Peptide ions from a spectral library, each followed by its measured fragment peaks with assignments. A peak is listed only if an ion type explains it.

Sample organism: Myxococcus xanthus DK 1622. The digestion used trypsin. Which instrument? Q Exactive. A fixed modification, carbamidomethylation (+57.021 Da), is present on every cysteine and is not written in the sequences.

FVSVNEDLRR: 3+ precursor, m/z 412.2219
    86.097=244 [Imm-L/I]
    87.056=37 [Imm-N]
    102.055=68 [Imm-E]
    112.087=54 [Imm-R-NH3]
    120.081=999 [Imm-F]
    158.093=27 [y1-NH3]
    159.113=272 [internal VS-CO]
    175.119=249 [y1]
    187.108=87 [internal VS]
    219.149=379 [a2]
    222.656=121 [y3^2]
    244.093=33 [internal NE]
    247.145=46 [b2]
    280.169=31 [y4^2]
    401.711=50 [y6^2]
    427.279=19 [y3-NH3]
    444.307=28 [y3]
    451.247=61 [y7^2]
    485.758=26 [y8-H2O^2]
    486.253=35 [y8-NH3^2]
    494.762=704 [y8^2]
    535.292=19 [y9-H2O^2]
    544.296=122 [y9^2]
    785.389=88 [y6-NH3]
Reliability: near certain, 99%